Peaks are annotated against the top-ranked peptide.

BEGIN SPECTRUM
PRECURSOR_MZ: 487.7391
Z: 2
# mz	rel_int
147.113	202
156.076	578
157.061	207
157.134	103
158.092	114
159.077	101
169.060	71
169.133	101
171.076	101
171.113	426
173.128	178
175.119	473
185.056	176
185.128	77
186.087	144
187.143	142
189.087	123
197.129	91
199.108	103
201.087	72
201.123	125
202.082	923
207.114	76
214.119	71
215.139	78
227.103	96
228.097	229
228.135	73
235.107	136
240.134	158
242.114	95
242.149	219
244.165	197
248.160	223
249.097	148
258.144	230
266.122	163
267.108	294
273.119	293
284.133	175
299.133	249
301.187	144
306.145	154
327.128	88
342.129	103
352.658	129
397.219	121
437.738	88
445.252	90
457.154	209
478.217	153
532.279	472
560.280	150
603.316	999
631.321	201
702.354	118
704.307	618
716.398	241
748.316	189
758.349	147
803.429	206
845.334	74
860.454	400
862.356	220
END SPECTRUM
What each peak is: [(156.076, "y1"), (185.056, "b2-NH3"), (202.082, "b2"), (214.119, "internal AAA"), (266.122, "y2-H2O"), (267.108, "y2-NH3"), (273.119, "b3"), (284.133, "y2"), (306.145, "internal AAY"), (327.128, "b4-NH3"), (397.219, "y3"), (560.280, "y4"), (631.321, "y5"), (702.354, "y6")]
Sequences that fit:
1. SNAAAYLQH (confident, 99%)
Modifications: none
Elemental formula: C42H63N13O14
Theoretical neutral mass: 973.4617 Da
Measured neutral mass: 973.464 Da
Cleavage: one end was not made by the enzyme
Order not shown by the fragments: S1-N2

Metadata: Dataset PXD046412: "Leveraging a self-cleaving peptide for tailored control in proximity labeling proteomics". Material from Homo sapiens was analysed. Sample conditions: material: cells; extract: streptavidin pull-down of biotinylated proteins. The peptides come from proteins digested with trypsin. Acquisition instrument: Q Exactive HF. Processing: isotope clusters collapsed and converted to charge 1; other peaks left as measured.